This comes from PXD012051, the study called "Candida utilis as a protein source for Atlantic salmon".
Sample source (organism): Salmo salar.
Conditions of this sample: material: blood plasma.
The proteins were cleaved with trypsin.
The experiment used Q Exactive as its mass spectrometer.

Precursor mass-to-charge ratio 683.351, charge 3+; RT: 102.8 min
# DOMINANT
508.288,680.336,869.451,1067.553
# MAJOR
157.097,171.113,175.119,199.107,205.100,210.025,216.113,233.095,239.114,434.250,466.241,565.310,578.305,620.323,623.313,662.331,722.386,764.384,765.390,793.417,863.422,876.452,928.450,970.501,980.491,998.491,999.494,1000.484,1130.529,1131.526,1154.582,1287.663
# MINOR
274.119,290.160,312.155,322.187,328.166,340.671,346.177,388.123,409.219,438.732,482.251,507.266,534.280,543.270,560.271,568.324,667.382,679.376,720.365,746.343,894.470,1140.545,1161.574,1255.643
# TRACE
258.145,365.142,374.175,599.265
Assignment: HTLNVDITSPTFVDVSFR (secure)
Formula: C92H142N24O29 | Monoisotopic mass: 2047.0375 Da | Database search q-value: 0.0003 | Protein: Apolipoprotein B-100 (apoba, A0A1S3SQ44) | Position in protein: 3948-3965 | Taxon: Salmo salar | Precursor neutral mass: 2047.031 Da
Interpreted peaks:
m/z 171.113: int(PT-CO)
m/z 175.119: y(1)
m/z 199.107: int(PT)
m/z 239.114: b(2)
m/z 322.187: y(2)
m/z 328.166: int(PTF-H2O)
m/z 340.671: b(6)++
m/z 346.177: int(PTF)
m/z 409.219: y(3)
m/z 438.732: b(8)-H2O++
m/z 466.241: b(4)
m/z 482.251: b(9)-H2O++
m/z 508.288: y(4)
m/z 534.280: y(9)++
m/z 560.271: int(PTFVD)
m/z 565.310: b(5)
m/z 623.313: y(5)
m/z 662.331: b(6)-H2O
m/z 680.336: b(6)
m/z 722.386: y(6)
m/z 793.417: b(7)
m/z 869.451: y(7)
m/z 876.452: b(8)-H2O
m/z 894.470: b(8)
m/z 970.501: y(8)
m/z 1067.553: y(9)
m/z 1154.582: y(10)
m/z 1255.643: y(11)